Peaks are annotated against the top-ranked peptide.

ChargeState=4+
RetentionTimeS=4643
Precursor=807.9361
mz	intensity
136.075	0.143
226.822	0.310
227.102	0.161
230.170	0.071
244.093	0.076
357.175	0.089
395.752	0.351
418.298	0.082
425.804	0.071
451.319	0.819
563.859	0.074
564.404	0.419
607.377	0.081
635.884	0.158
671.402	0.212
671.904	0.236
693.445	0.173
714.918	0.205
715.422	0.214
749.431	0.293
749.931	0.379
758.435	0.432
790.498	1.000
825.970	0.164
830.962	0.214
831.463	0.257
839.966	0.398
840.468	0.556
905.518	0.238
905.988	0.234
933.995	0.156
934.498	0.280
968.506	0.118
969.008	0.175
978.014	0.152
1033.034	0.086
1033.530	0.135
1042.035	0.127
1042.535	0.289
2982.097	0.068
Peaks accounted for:
790.498: y4
451.319: y1
840.468: b10 2+ iso1
758.435: b9 2+
564.404: y2
839.966: b10 2+
749.931: b9-H2O 2+ iso1
395.752: y4 2+
749.431: b9-H2O 2+
1042.535: b14 2+ iso1
934.498: b12 2+ iso1
831.463: b10-H2O 2+ iso1
905.518: y5
671.904: b7 2+ iso1
715.422: b8 2+ iso1
830.962: b10-H2O 2+
671.402: b7 2+
714.918: b8 2+
969.008: b13-NH3 2+
693.445: y3
227.102: internal-PE
635.884: b6 2+
933.995: b12 2+
136.075: Imm-Y
1033.530: b14-NH3 2+
1042.035: b14 2+
968.506: b13-H2O 2+
357.175: internal-LQD
1033.034: b14-H2O 2+
418.298: b1
607.377: b5 2+
244.093: internal-QD
563.859: b4 2+
425.804: b2 2+
Candidate peptides:
  (tmtpro)-LK(tmtpro)EFSGASSYMGSELQDPEIK(tmtpro) (confidence 0.99)
Monoisotopic mass: 3227.7206 Da
Share of listed intensity explained: 90%
Bond coverage: 16 of 20
Protein match: Uncharacterized protein (Bd2685, Q6MJT3)
Protein's organism: Bdellovibrio bacteriovorus
Precursor neutral mass: 3227.715 Da

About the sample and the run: Species of origin: Bdellovibrio bacteriovorus HD100. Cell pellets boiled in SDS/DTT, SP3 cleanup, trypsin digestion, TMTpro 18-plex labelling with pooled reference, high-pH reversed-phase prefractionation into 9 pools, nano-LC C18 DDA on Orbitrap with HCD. Recorded for this sample: strain: HD100 and K-12 MG1655; material: cell pellet; genotype: wild type; medium: Ca/HEPES buffer. The digestion used trypsin. Which instrument? Orbitrap Fusion Lumos.